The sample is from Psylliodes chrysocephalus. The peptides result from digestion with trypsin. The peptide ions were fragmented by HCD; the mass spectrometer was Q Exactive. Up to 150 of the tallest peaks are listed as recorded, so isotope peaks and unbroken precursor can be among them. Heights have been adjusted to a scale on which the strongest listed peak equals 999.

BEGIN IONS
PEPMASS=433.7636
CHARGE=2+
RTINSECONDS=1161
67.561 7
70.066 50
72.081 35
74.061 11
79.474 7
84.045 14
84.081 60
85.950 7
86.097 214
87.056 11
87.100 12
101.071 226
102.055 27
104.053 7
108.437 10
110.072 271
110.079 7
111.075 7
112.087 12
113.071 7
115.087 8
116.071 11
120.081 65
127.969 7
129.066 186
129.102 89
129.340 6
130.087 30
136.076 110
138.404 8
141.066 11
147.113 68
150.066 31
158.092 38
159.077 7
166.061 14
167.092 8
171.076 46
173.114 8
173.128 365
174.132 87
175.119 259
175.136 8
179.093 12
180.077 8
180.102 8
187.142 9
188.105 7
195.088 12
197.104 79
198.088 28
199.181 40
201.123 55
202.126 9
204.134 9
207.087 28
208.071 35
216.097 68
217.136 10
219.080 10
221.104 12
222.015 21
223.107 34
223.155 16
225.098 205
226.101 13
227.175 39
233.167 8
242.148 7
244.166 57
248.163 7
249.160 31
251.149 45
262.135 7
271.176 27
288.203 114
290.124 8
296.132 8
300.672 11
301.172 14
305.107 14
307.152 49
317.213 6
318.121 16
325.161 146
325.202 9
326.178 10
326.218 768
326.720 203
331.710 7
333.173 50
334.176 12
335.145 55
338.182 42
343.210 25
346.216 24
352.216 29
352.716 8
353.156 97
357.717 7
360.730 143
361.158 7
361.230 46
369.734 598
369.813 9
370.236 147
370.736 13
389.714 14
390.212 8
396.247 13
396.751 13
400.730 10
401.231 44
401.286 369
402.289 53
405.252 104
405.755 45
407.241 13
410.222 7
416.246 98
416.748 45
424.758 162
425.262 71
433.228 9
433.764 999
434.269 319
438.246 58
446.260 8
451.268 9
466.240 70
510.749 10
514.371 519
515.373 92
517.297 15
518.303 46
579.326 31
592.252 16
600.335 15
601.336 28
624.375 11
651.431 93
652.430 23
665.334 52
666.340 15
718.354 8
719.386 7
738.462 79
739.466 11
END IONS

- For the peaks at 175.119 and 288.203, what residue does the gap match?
  The gap comes to 113.084. The residue that fits is leucine or isoleucine (L/I), residue mass 113.084.

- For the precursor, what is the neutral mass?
  865.513 Da; that is (m/z − 1.00728) times 2.

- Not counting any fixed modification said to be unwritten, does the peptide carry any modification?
  No, none.

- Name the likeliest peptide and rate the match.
  GASHLLLR
Certainty: 99%

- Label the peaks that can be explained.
  Imm-L/I (86.097), Imm-L/I+i (87.100), a2 (101.071), Imm-H (110.072), Imm-H+i (111.075), Imm-R-NH3 (112.087), b2 (129.066), AS-H2O internal (141.066), y1-NH3 (158.092), AS internal (159.077), y1 (175.119), a3 (188.105), SH-CO internal (197.104), b3-H2O (198.088), LL-CO internal (199.181), SH-H2O internal (207.087), b3 (216.097), HL-CO internal (223.155), SH internal (225.098), SH internal+i (226.101), LL internal (227.175), HL internal (251.149), y2-NH3 (271.176), y2 (288.203), a4 (325.161), y5^2 (326.218), y5^2+i (326.720), b4-H2O (335.145), SHL internal (338.182), b4 (353.156), y6-H2O^2 (360.730), y6-H2O^2+i (361.230), y6^2 (369.734), y6^2+i (370.236), y6^2+2i (370.736), y7-H2O^2 (396.247), y7-H2O^2+i (396.751), y3 (401.286), y3+i (402.289), y7^2 (405.252), y7^2+i (405.755), precursor-H2O^2 (424.758), precursor-H2O^2+i (425.262), precursor^2 (433.764), precursor^2+i (434.269), a5 (438.246), SHLL internal (451.268), b5 (466.240), y4 (514.371), y4+i (515.373), b6 (579.326), y5 (651.431), y5+i (652.430), y6 (738.462), y6+i (739.466)

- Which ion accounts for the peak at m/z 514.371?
  The ion y4 accounts for m/z 514.371: the last 4 residues (LLLR), charge 1+.

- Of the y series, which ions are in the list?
  y1, y2, y3, y4, y5, y6 and y7.

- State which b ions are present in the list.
  b2, b3, b4, b5 and b6.

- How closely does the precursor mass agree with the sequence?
  Calculated m/z: 433.7640; error: -0.9 ppm.